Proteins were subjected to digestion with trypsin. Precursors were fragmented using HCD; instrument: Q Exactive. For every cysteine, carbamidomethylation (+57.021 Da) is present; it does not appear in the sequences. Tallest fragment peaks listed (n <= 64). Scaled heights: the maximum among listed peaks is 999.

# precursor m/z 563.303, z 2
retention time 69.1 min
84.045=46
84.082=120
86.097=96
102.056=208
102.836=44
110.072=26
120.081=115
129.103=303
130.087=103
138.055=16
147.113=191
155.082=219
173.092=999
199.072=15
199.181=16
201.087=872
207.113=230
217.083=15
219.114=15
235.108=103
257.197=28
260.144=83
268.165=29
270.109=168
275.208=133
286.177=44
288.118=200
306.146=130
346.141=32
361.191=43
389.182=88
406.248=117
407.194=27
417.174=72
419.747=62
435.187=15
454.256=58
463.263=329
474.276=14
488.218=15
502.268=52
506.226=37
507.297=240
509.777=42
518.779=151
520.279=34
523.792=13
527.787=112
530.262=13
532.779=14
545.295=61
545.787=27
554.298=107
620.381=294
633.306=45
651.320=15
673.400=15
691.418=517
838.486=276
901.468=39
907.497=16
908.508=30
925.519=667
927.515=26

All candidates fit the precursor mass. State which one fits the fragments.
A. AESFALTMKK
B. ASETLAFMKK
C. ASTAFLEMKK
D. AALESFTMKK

Best fit: A

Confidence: confident
Assigned peaks: y1 at 147.11, y2 at 275.21, y3 at 406.25, y4 at 507.30, y5 at 620.38, y6 at 691.42, y7 at 838.49, y7^2+ at 419.75, y8 at 925.52, y8^2+ at 463.26, y9^2+ at 527.79, b2 at 201.09, b3 at 288.12, b4 at 435.19, b5 at 506.23, y1-18 at 129.10, y1-17 at 130.09, y2-18 at 257.20, y8-18^2+ at 454.26, y9-18^2+ at 518.78, b3-18 at 270.11, b4-18 at 417.17, b5-18 at 488.22, a2 at 173.09, a4 at 407.19, prec-18^2+ at 554.30, internal-ES-18 at 199.07, internal-SF-28 at 207.11, internal-ES at 217.08, internal-FA at 219.11, internal-SF at 235.11, internal-MK at 260.14, internal-ALT-18 at 268.17, internal-ALT at 286.18, internal-SFA at 306.15, internal-TMK at 361.19, internal-LTMK at 474.28, immonium E-18 at 84.05, immonium K-17 at 84.08, immonium L/I at 86.10, immonium E at 102.06, immonium F at 120.08